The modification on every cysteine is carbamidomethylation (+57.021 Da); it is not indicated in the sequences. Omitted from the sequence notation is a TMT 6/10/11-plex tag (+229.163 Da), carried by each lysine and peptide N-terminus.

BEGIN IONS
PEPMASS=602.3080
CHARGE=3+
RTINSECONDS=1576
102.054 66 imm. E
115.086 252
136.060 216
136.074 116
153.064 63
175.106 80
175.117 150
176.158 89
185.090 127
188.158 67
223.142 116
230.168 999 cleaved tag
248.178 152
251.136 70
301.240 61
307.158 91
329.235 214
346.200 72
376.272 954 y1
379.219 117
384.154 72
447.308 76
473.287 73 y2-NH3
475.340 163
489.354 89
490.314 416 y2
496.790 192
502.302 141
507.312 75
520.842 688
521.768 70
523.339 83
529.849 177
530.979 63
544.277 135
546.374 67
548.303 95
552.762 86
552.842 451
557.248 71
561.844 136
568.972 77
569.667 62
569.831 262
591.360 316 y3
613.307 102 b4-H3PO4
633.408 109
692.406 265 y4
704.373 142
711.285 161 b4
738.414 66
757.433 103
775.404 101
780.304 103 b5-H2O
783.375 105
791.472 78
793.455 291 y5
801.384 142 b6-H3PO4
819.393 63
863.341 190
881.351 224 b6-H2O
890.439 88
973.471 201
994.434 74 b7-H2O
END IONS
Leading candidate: AS[Phospho]NESTITTTNK
Probability: 0.99
Precursor mass error: +0.0 ppm
Share of listed intensity explained: 39%
Bond coverage: 6 of 11
From protein: Probable serine/threonine-protein kinase CA_C1728 (CA_C1728, Q97IC2)
Residues: 157-168
Organism: Clostridium acetobutylicum
Precursor neutral mass: 1803.902 Da
Order not fixed by the main ion series: A1-E4, S5-I7

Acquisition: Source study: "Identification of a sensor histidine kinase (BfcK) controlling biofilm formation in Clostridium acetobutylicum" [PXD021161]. This one is from Clostridium acetobutylicum. Sample details: medium: P2 fermentation medium. Peptides were generated by digestion with trypsin. Spectra were recorded on Q Exactive using HCD fragmentation.